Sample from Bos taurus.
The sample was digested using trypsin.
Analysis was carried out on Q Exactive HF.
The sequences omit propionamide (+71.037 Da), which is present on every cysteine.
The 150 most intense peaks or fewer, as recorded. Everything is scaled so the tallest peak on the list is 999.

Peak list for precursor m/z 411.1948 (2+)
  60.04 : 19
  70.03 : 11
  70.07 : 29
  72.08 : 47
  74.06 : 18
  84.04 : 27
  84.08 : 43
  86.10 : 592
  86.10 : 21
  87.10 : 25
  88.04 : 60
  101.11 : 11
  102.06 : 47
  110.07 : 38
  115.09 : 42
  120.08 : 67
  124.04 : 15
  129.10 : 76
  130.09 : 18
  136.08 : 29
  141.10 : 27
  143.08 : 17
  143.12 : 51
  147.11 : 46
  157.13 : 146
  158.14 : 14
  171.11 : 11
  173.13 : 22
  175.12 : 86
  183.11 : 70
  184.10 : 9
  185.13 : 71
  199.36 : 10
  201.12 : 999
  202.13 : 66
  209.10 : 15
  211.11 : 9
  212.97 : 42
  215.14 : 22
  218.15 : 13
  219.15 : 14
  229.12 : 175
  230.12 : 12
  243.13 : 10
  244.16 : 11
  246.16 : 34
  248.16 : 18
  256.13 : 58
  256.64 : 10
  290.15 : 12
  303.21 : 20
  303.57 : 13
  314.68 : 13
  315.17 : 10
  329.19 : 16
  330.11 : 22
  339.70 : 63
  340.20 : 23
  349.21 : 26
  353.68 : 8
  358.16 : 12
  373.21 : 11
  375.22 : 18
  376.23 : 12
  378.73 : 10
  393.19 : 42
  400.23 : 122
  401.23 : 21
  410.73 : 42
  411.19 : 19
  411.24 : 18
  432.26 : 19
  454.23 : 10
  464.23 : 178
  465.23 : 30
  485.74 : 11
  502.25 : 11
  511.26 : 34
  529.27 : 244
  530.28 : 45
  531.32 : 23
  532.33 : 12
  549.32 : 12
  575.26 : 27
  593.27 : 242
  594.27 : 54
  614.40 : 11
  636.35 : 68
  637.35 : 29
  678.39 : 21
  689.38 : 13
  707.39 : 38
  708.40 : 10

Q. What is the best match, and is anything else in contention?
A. DLEAM[+15.9949]AR
Chance of being right: 0.90
Runners-up: none

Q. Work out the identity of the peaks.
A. 201.12 a2, 86.10 immonium L/I, 529.27 y5-CH4SO, 593.27 y5, 464.23 y4, 229.12 b2, 400.23 y4-CH4SO, 175.12 y1, 202.13 a2 isotope, 88.04 a1, 594.27 y5 isotope, 102.06 immonium E, 530.28 y5-CH4SO isotope, 246.16 y2, 465.23 y4 isotope, 84.04 immonium E-H2O, 575.26 y5-H2O, 87.10 immonium L/I isotope, 215.14 int(LE-CO), 401.23 y4-CH4SO isotope, 329.19 y3-CH4SO, 358.16 b3, 230.12 b2 isotope, 243.13 int(LE), 211.11 b2-H2O, 353.68 y6^2+
Another precursor seems to contribute: LASSLTTK (2+), giving 147.11 y1, 185.13 b2, 248.16 y2, 349.21 y3, 549.32 y5, 636.35 y6, 707.39 y7